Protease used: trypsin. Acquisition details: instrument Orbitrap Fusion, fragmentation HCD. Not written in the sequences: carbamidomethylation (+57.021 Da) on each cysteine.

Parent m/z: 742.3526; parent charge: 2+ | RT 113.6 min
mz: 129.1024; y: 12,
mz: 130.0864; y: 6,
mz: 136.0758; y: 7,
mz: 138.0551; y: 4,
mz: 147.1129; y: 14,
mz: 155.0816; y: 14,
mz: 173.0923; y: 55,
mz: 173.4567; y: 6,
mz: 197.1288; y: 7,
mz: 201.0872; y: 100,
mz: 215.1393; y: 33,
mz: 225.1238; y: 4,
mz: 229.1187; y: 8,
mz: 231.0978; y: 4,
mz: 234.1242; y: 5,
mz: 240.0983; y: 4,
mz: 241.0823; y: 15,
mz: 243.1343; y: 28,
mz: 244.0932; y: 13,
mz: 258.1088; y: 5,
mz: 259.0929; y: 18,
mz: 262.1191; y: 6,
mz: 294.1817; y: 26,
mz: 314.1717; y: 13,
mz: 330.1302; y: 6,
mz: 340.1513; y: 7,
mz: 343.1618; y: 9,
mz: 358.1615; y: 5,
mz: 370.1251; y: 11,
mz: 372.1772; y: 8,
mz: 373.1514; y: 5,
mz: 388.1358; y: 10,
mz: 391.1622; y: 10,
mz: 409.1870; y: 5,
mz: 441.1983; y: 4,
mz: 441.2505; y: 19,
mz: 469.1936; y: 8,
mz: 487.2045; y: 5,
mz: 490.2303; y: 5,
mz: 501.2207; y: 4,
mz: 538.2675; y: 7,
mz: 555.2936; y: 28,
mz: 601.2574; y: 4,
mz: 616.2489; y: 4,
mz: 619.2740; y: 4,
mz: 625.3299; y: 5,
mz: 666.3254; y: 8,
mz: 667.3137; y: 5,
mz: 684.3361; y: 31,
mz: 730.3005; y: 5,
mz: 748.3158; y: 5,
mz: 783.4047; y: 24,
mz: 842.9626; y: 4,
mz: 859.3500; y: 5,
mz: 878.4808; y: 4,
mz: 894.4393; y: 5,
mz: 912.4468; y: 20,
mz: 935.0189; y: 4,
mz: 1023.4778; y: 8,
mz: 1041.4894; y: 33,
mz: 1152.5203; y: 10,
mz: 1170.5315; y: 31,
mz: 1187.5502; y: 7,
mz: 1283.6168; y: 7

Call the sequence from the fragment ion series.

The precursor, m/z 742.3526 with charge state 2+, has neutral mass 1482.691 Da.

We read the y series from the C-terminus, starting from water plus a proton (19.018):
y1 147.1129: +128.0951 = K
y2 294.1817: +147.0688 = F
y3 441.2505: +147.0688 = F
y4 555.2936: +114.0431 = N
y5 684.3361: +129.0425 = E
y6 783.4047: +99.0686 = V
y7 912.4468: +129.0421 = E
y8 1041.4894: +129.0426 = E
y9 1170.5315: +129.0421 = E
y10 1283.6168: +113.0853 = L/I
From: last y ion; to: whole peptide (MH+); difference: 200.08 = possibly A + E (order not shown)

b ladder (N-terminus first), start = proton (1.007):
b2 201.0872: +200.0799 = possibly A + E (order not shown)
b3 314.1717: +113.0845 = L/I

These steps get as far as <gap 200.0799>LEEEVENFFK, leaving the gaps open. Each L may be isoleucine.

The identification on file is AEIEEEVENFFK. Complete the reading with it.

200.0799 Da is AE, whose residues add up to 200.080.
The whole peptide comes to 1482.688 Da, against 1482.691 measured.

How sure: 0.99
Labelled peaks: 129.1024 y1-18; 130.0864 y1-17; 147.1129 y1; 173.0923 a2; 201.0872 b2; 215.1393 int. EI-28; 225.1238 int. EI-18; 229.1187 int. EV; 231.0978 int. EE-28; 234.1242 int. NF-28; 241.0823 int. EE-18; 243.1343 int. EI; 244.0932 int. EN; 259.0929 int. EE; 262.1191 int. NF; 294.1817 y2; 314.1717 b3; 340.1513 int. EEV-18; 343.1618 int. VEN; 358.1615 int. EEV; 370.1251 int. EEE-18; 372.1772 int. EIE; 373.1514 int. ENF-18; 388.1358 int. EEE; 391.1622 int. ENF; 409.1870 int. NFF; 441.2505 y3; 487.2045 int. EEEV; 490.2303 int. VENF; 501.2207 int. EIEE; 538.2675 y4-17; 555.2936 y4; 666.3254 y5-18; 667.3137 y5-17; 684.3361 y5; 783.4047 y6; 894.4393 y7-18; 912.4468 y7; 1023.4778 y8-18; 1041.4894 y8; 1152.5203 y9-18; 1170.5315 y9; 1283.6168 y10